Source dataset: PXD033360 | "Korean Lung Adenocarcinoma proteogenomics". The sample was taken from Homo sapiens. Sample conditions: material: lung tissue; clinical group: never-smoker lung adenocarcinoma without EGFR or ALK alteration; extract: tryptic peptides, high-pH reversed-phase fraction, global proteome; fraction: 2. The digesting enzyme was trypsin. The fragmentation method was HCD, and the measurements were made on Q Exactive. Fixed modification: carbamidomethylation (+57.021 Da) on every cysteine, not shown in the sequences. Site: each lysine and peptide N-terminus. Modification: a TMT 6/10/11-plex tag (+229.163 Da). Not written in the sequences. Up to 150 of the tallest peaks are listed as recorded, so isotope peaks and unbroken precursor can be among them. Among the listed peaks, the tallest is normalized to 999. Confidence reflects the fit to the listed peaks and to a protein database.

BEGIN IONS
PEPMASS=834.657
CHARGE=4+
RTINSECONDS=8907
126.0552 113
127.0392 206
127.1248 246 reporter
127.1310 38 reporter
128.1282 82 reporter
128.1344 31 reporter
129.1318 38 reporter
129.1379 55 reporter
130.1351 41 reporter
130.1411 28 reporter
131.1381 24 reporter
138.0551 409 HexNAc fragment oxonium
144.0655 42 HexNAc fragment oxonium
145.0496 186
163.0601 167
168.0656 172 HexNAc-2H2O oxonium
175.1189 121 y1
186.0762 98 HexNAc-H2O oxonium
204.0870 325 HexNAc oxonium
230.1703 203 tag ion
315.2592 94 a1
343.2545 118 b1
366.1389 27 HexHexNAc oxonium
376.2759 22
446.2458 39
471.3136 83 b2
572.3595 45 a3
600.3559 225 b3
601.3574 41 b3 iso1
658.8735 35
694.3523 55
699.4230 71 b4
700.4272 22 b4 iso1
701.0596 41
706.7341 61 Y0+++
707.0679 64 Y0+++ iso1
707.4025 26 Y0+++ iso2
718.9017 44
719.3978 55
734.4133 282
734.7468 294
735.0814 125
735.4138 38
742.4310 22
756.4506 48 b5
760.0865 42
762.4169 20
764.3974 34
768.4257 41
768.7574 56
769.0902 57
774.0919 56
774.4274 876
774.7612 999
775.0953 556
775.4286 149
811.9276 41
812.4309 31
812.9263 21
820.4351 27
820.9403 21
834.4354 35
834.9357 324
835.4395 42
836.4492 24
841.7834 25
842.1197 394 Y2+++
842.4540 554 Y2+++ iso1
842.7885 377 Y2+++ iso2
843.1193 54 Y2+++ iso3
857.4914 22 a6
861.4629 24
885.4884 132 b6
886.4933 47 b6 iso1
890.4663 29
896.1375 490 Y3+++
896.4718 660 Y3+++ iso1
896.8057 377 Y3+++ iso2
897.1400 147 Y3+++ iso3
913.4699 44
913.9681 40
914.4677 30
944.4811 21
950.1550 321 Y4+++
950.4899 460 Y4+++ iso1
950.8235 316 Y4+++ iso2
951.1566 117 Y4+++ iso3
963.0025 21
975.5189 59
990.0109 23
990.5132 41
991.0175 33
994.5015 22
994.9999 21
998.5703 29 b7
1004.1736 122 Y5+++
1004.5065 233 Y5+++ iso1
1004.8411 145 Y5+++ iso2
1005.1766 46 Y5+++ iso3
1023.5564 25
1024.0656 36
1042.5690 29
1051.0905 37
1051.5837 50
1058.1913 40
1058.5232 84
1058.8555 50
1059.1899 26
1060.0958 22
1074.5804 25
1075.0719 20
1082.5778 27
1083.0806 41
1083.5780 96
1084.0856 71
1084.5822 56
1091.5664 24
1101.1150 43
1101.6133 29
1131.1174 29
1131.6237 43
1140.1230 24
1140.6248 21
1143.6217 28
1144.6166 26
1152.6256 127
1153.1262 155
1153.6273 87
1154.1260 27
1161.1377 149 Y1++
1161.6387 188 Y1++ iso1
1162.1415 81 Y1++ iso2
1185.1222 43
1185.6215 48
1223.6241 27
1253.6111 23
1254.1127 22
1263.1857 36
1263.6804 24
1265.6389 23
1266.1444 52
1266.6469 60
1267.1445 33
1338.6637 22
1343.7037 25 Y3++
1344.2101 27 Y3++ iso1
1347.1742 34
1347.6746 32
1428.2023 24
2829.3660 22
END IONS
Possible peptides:
- IQEVGEITNLRVN[+1216.4229]FTR selected as M+1 90%
Chemical formula: C136[13C]4H233N28[15N]O63 | Matched intensity: 53% | Species: Homo sapiens | Neutral mass: 3334.599 Da (M+1 peak)